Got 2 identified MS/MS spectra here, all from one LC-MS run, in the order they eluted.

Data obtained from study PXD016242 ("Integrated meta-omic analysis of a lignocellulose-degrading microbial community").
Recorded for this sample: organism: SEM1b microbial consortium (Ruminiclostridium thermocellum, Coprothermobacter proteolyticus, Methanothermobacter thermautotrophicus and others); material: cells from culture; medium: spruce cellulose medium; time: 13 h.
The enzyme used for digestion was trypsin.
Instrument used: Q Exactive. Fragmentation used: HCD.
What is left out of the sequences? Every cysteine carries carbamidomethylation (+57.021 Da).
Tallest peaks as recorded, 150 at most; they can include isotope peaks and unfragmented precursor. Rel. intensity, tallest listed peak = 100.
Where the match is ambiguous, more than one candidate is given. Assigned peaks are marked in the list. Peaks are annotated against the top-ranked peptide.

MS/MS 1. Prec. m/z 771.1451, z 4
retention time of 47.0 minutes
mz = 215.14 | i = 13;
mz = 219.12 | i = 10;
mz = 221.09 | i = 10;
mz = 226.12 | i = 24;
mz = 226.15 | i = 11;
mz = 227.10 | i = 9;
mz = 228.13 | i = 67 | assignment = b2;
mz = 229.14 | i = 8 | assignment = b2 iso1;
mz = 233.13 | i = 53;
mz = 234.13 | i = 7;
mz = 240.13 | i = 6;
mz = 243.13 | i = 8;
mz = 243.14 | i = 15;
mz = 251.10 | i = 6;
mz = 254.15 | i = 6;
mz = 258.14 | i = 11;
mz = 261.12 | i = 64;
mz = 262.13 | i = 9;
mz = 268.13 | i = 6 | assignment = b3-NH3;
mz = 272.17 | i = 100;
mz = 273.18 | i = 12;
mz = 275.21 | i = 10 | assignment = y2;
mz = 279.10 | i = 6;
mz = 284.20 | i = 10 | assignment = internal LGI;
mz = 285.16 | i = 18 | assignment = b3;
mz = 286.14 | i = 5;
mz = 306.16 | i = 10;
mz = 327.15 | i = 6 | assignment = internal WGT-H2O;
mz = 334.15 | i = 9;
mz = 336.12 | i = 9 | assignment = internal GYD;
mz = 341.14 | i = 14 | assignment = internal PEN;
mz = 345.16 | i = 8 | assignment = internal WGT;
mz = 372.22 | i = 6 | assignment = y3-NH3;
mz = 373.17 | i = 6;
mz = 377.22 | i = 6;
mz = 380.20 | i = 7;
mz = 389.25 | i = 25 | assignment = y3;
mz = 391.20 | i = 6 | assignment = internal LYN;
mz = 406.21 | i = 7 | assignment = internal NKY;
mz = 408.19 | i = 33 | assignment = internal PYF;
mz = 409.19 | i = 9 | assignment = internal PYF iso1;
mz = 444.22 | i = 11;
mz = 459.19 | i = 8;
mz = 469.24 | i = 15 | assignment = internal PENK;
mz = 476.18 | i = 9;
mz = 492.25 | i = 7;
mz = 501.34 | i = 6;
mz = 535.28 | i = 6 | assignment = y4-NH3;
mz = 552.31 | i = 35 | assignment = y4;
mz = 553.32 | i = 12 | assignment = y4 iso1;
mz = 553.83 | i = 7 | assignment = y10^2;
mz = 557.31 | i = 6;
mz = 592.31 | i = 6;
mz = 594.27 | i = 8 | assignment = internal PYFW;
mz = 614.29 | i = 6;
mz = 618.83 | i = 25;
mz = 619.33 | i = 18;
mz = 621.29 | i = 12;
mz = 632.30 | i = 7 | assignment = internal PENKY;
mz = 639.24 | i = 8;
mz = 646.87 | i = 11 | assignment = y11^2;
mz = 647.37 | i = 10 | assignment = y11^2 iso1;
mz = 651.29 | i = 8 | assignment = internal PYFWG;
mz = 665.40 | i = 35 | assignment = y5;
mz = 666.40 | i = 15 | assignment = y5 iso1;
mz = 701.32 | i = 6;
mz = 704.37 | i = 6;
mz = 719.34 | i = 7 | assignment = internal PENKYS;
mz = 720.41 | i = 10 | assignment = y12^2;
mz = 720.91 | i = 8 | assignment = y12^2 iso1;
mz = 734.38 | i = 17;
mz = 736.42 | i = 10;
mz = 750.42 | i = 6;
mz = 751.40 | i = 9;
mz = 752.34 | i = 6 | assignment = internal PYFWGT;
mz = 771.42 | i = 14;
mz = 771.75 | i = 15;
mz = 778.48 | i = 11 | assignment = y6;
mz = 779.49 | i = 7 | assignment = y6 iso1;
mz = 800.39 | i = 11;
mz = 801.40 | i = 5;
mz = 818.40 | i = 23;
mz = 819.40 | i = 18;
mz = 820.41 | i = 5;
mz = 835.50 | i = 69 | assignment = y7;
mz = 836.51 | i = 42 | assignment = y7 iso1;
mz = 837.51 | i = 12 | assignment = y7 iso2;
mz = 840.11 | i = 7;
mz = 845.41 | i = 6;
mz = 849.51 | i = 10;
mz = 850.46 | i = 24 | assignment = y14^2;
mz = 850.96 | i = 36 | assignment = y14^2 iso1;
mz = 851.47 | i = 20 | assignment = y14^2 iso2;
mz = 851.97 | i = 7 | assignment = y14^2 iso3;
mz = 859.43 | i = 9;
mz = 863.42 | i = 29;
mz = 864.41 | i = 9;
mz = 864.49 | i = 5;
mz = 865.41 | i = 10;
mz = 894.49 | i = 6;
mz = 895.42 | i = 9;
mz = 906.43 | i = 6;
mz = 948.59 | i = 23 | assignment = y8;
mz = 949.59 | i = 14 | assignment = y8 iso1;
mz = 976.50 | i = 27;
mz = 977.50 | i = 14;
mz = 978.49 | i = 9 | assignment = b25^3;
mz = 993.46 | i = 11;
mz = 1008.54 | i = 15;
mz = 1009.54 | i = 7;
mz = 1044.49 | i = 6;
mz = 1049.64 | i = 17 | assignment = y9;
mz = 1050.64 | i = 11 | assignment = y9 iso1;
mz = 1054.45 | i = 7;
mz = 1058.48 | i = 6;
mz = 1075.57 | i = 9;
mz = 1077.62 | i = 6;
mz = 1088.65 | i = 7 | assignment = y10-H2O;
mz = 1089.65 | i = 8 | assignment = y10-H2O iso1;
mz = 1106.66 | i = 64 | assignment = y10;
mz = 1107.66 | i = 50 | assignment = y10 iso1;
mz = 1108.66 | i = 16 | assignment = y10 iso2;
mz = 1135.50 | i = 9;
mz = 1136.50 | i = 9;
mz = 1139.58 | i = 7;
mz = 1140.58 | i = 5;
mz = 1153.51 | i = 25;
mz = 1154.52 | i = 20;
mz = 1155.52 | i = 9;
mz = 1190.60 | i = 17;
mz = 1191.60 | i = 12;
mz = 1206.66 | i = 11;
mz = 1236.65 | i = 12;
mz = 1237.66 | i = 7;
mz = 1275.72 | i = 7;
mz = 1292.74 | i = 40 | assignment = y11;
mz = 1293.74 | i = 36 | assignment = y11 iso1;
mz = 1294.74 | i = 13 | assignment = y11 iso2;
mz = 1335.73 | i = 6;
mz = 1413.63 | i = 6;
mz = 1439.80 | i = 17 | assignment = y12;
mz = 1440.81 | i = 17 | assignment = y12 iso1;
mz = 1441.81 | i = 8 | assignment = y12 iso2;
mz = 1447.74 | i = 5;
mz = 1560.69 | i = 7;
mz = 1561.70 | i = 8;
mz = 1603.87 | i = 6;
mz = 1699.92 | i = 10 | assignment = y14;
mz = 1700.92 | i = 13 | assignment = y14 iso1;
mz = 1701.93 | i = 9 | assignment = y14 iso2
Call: NLGYDPENKYSVPYFWGTLGILYNKK selected as M+2 [85%] / NLGYDPEN[Deamidated]KYSVPYFWGTLGILYNKK selected as M+1 [10%]
Either deamidation, or the instrument picked a heavier isotope.
Formula: C147H211N33O40; Intensity explained: 49%; Bonds covered: 15 of 25; Protein: Extracellular solute-binding protein family 1 (Cthe_0747, A3DDF3); Residues: 121-146; Taxon: Acetivibrio thermocellus; Order taken from the database: N1-L2, Y4-V12, P13-Y14

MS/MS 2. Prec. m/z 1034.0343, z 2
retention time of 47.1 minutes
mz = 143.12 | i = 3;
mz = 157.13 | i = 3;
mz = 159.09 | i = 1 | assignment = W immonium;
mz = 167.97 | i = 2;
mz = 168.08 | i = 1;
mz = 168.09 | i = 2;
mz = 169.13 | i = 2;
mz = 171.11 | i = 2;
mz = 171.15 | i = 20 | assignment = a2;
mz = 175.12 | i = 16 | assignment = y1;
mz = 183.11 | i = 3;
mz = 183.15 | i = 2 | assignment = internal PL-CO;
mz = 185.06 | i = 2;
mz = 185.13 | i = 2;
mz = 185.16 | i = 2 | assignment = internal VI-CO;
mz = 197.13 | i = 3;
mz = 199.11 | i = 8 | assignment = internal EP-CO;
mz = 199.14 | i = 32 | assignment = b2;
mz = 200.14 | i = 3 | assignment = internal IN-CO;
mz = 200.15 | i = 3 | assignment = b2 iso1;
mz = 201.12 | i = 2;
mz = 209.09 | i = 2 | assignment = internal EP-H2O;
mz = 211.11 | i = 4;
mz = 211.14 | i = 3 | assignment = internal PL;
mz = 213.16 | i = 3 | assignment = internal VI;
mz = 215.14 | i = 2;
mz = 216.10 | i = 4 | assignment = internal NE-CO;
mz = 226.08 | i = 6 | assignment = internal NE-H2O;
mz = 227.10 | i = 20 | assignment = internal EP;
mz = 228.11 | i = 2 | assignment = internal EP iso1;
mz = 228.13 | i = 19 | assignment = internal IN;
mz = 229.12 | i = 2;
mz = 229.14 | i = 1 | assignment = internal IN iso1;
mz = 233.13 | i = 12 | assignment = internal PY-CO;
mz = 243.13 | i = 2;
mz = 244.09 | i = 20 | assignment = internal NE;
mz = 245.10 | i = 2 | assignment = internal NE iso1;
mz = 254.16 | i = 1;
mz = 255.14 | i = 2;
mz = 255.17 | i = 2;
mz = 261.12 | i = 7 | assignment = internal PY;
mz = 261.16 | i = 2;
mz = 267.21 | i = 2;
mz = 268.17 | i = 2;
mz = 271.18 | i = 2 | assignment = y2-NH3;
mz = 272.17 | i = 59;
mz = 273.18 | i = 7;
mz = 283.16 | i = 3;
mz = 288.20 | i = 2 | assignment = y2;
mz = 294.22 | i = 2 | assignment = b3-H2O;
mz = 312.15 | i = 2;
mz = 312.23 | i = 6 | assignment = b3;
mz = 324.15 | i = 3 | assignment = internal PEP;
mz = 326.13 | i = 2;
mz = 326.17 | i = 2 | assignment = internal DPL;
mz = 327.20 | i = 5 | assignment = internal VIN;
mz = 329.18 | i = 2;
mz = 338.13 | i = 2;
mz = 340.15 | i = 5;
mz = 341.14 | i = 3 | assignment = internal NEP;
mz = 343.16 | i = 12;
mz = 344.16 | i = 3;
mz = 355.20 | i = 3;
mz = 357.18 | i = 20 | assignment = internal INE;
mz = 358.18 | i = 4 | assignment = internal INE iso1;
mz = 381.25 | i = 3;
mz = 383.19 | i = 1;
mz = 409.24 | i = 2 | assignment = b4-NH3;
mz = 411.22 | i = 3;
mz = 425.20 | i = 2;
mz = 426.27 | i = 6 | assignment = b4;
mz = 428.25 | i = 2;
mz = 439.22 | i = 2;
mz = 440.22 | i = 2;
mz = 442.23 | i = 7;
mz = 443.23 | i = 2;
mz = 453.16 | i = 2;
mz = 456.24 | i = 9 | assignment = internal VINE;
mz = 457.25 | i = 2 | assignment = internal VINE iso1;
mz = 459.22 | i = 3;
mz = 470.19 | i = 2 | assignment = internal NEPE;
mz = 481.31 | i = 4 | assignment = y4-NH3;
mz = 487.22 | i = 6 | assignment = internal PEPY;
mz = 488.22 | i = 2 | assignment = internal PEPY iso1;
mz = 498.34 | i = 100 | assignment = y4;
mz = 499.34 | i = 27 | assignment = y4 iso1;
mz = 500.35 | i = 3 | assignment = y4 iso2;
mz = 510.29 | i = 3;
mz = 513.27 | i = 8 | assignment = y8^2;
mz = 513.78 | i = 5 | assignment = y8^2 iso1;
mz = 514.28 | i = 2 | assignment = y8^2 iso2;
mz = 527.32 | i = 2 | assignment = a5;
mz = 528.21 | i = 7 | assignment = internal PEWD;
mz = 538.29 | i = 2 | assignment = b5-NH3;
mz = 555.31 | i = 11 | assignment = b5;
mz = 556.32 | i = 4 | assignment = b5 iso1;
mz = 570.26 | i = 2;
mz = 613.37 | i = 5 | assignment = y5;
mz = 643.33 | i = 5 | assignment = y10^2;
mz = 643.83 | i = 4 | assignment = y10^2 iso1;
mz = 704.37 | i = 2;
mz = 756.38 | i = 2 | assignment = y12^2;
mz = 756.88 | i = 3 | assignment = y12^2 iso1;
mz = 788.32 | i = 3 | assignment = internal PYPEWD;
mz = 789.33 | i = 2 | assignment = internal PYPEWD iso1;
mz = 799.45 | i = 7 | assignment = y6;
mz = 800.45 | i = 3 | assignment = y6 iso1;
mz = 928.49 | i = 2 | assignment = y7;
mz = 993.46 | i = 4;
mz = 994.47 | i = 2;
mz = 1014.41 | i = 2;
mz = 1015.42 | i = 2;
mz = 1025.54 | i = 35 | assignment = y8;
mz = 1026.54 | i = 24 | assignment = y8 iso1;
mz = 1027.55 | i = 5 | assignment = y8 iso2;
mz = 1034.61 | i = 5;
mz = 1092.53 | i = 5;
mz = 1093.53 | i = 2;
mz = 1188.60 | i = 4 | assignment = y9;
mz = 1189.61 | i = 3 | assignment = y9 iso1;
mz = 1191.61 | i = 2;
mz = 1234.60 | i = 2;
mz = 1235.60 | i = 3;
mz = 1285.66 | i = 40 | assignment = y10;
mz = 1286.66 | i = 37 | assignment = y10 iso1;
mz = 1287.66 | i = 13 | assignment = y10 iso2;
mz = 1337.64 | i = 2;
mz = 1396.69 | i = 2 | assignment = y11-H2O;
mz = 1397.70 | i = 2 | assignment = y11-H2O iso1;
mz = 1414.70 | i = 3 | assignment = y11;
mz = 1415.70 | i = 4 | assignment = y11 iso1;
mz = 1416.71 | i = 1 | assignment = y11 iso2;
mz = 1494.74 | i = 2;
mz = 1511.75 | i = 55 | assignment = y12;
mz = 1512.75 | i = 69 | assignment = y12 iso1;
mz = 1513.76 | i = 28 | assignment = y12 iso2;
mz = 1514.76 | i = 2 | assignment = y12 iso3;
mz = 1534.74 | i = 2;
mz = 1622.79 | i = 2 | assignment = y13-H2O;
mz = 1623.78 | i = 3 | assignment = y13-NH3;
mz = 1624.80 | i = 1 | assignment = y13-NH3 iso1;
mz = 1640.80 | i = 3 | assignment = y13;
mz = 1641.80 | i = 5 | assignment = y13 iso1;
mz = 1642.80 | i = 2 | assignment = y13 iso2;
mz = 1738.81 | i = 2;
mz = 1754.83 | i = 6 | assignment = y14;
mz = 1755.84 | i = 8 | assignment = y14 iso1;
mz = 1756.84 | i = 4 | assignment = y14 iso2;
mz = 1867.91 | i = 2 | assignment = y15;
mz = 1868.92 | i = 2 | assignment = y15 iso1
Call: VVINEPEPYPEWDPLLR selected as M+1 [99%]
Formula: C97H144N22O28; Intensity explained: 80%; Bonds covered: 14 of 16; Protein: Uncharacterized protein (Cthe_2856, A3DJC6); Residues: 136-152; Taxon: Acetivibrio thermocellus; Order taken from the database: P14-L15